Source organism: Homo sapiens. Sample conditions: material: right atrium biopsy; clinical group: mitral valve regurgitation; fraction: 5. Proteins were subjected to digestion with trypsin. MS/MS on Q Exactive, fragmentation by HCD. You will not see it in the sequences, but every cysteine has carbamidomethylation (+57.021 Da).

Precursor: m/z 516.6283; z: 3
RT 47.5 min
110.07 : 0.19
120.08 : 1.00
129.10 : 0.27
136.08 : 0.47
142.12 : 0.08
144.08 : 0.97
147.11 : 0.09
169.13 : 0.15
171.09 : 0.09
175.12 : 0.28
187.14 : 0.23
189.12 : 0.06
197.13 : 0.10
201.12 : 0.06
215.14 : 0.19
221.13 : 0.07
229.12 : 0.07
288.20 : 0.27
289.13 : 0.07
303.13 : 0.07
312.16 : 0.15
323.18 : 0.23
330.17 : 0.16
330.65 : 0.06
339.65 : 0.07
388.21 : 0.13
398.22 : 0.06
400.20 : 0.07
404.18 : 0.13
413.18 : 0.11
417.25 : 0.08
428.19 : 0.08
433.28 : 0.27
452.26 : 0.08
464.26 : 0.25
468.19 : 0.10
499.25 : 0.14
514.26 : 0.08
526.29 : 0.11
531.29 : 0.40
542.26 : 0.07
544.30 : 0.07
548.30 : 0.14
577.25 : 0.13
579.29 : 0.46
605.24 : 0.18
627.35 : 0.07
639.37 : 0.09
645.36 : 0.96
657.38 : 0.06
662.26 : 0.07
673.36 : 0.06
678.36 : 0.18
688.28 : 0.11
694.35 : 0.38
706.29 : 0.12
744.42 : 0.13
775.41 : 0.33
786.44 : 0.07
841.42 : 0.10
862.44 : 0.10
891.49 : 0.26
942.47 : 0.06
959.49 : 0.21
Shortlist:
#1 LTLDTIFVPN(deam)TGKK (confidence 0.95)
Modifications: deamidation on N10
Intensity explained: 40%
Backbone bonds with an ion: 8 of 13
Source protein: Non-selective voltage-gated ion channel VDAC3 (VDAC3, Q9Y277)
Organism: Homo sapiens
Precursor neutral mass: 1546.863 Da
Residues whose order the peaks leave open: L1-T2, L3-T5, T11-K13
Marked peaks:
110.07 : 0.19 [?]
120.08 : 1.00 [Imm-F]
129.10 : 0.27 [y1-H2O]
136.08 : 0.47 [?]
142.12 : 0.08 [?]
144.08 : 0.97 [?]
147.11 : 0.09 [y1]
169.13 : 0.15 [?]
171.09 : 0.09 [?]
175.12 : 0.28 [?]
187.14 : 0.23 [a2]
189.12 : 0.06 [?]
197.13 : 0.10 [b2-H2O]
201.12 : 0.06 [?]
215.14 : 0.19 [b2]
221.13 : 0.07 [?]
229.12 : 0.07 [?]
288.20 : 0.27 [?]
289.13 : 0.07 [?]
303.13 : 0.07 [?]
312.16 : 0.15 [int(VPN(deam))]
323.18 : 0.23 [y6++]
330.17 : 0.16 [int(TLD)]
330.65 : 0.06 [?]
339.65 : 0.07 [?]
388.21 : 0.13 [?]
398.22 : 0.06 [?]
400.20 : 0.07 [?]
404.18 : 0.13 [?]
413.18 : 0.11 [?]
417.25 : 0.08 [?]
428.19 : 0.08 [?]
433.28 : 0.27 [y4]
452.26 : 0.08 [?]
464.26 : 0.25 [?]
468.19 : 0.10 [?]
499.25 : 0.14 [int(PN(deam)TGK)]
514.26 : 0.08 [?]
526.29 : 0.11 [b5-H2O]
531.29 : 0.40 [?]
542.26 : 0.07 [?]
544.30 : 0.07 [b5]
548.30 : 0.14 [y5]
577.25 : 0.13 [?]
579.29 : 0.46 [?]
605.24 : 0.18 [?]
627.35 : 0.07 [y6-H2O]
639.37 : 0.09 [b6-H2O]
645.36 : 0.96 [y6]
657.38 : 0.06 [b6]
662.26 : 0.07 [?]
673.36 : 0.06 [?]
678.36 : 0.18 [?]
688.28 : 0.11 [?]
694.35 : 0.38 [?]
706.29 : 0.12 [?]
744.42 : 0.13 [y7]
775.41 : 0.33 [?]
786.44 : 0.07 [b7-H2O]
841.42 : 0.10 [?]
862.44 : 0.10 [?]
891.49 : 0.26 [y8]
942.47 : 0.06 [?]
959.49 : 0.21 [?]